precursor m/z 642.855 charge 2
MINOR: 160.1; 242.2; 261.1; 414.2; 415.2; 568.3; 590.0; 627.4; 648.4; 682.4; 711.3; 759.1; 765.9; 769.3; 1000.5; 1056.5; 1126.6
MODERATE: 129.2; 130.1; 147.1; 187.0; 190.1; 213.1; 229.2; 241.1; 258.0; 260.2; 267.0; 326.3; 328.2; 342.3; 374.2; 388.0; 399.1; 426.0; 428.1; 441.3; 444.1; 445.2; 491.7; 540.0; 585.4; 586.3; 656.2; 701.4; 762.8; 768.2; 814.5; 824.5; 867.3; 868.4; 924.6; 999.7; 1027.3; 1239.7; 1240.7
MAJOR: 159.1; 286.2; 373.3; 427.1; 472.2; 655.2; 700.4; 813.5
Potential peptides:
- C(+125.05)GWLDLVLLK [99%]
Modified residues: N-ethylmaleimide on C1
Formula: C61H97N13O15S
Share of listed intensity explained: 58%
Bonds covered: 6 of 9
Source protein: Adenylosuccinate synthetase isozyme 2 (ADSS2, P30520)
Measured neutral mass: 1283.695 Da
Annotation:
129.2  y1-H2O
130.1  y1-NH3
147.1  y1
159.1  Imm-W
258.0  a2
260.2  y2
286.2  b2
373.3  y3
374.2  y3 isotope
444.1  a3
472.2  b3
585.4  b4 or y5
700.4  y6
701.4  y6 isotope
813.5  y7
814.5  y7 isotope
999.7  y8
1000.5  y8 isotope

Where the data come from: Species listed for the study: Homo sapiens and Mus musculus. Experimental condition: extract: in-gel tryptic digest. Peptides were produced with trypsin as the protease. Acquisition: HCD on Orbitrap Fusion Lumos. Fragment m/z values are accurate only to about 0.5.